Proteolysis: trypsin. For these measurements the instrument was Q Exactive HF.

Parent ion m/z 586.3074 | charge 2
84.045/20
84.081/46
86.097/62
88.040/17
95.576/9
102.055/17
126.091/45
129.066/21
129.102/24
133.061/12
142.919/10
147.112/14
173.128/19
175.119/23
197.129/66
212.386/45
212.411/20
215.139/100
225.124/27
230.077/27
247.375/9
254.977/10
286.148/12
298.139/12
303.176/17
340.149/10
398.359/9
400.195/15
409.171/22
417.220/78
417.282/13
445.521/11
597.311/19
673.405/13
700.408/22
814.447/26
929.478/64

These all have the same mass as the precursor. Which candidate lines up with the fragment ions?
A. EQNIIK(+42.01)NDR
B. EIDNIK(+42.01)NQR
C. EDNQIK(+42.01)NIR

B, sequence EIDNIK(+42.01)NQR. Count the b and y ions that match: 1 for A, 6 for B and 1 for C.

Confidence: 0.99
Peak labels:
215.139	a(2)
417.220	y(3)
929.478	y(7)
86.097	Imm-L/I
126.091	Imm-K(ac)-NH3
225.124	b(2)-H2O
230.077	internal DN
814.447	y(6)
175.119	y(1)
700.408	y(5)
84.045	Imm-E-H2O
88.040	Imm-D
102.055	a(1)
303.176	y(2)
400.195	y(3)-NH3
286.148	y(2)-NH3
340.149	b(3)-H2O